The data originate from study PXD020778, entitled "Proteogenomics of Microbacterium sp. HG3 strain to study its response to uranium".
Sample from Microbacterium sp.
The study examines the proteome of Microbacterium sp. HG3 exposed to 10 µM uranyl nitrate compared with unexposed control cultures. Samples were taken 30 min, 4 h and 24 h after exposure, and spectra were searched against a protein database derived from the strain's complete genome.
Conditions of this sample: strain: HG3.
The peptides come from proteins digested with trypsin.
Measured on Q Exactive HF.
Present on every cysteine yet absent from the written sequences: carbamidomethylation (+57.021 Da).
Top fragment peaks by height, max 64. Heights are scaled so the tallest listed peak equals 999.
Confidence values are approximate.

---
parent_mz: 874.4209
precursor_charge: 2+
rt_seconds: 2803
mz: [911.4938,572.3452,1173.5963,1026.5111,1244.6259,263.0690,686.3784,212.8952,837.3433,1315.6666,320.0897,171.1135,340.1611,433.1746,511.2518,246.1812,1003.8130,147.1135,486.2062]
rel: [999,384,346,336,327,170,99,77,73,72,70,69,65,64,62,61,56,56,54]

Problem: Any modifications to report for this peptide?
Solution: Yes, specifically oxidation on M3.

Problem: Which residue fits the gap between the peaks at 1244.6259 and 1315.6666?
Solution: They sit 71.0407 apart, and that matches alanine (A) (residue mass 71.0371).

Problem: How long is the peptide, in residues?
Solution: Length: 16 residues.

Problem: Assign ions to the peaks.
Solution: 147.1135 y1, 171.1135 b2, 246.1812 y2, 263.0690 int(M[+15.9949]D), 320.0897 int(GM[+15.9949]D), 340.1611 int(PQN), 433.1746 b4, 486.2062 b5-H2O, 511.2518 b6-CH4SO, 572.3452 y5, 686.3784 y6, 837.3433 b8, 911.4938 y8, 1026.5111 y9, 1173.5963 y10, 1244.6259 y11, 1315.6666 y12

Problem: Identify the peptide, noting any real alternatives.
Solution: LGM[+15.9949]DAAFDPQNPTQVK
Assignment confidence: near certain

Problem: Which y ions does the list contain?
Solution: y1, y2, y5, y6, y8, y9, y10, y11 and y12.

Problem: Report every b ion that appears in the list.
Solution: b2, b4 and b8.